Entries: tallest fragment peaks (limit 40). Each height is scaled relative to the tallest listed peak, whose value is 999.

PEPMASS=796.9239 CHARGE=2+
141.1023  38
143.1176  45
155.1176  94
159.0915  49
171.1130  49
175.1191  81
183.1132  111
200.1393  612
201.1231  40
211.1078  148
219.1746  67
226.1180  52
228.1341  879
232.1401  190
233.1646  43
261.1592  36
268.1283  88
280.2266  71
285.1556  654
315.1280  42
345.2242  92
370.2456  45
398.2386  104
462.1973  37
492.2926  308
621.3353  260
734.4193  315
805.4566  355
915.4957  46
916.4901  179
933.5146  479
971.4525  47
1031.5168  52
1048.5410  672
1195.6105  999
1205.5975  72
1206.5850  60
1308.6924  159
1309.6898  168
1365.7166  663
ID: NLGLFDQALEFLGR
Probability: 99%
Also possible: -
Modified residues: none | Calculated monoisotopic mass: 1591.8358 Da | Precursor error: -1.6 ppm | Matched intensity: 92% | Bond coverage: 12 of 13 | Organism: Rattus norvegicus | Neutral mass: 1591.833 Da | Order taken from the database: N1-L2
Ion assignments:
175.1191: y1
232.1401: y2
345.2242: y3
492.2926: y4
621.3353: y5
734.4193: y6
805.4566: y7
933.5146: y8
1048.5410: y9
1195.6105: y10
1308.6924: y11
1365.7166: y12
228.1341: b2
285.1556: b3
398.2386: b4
915.4957: y8-H2O
916.4901: y8-NH3
1031.5168: y9-NH3
211.1078: b2-NH3
268.1283: b3-NH3
200.1393: a2
370.2456: a4
143.1176: int LG-CO
171.1130: int LG
233.1646: int LF-CO
261.1592: int LF
315.1280: int DQA
462.1973: int FDQA
1309.6898: y11 M+1

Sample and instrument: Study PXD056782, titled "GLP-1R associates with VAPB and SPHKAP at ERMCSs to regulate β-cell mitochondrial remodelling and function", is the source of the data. The sample was obtained from Rattus norvegicus. The sample: material: beta cell line (insulinoma cells); extract: anti-FLAG co-immunoprecipitate, on-bead tryptic digest. Digestion enzyme: trypsin. Acquisition details: instrument Q Exactive, fragmentation HCD.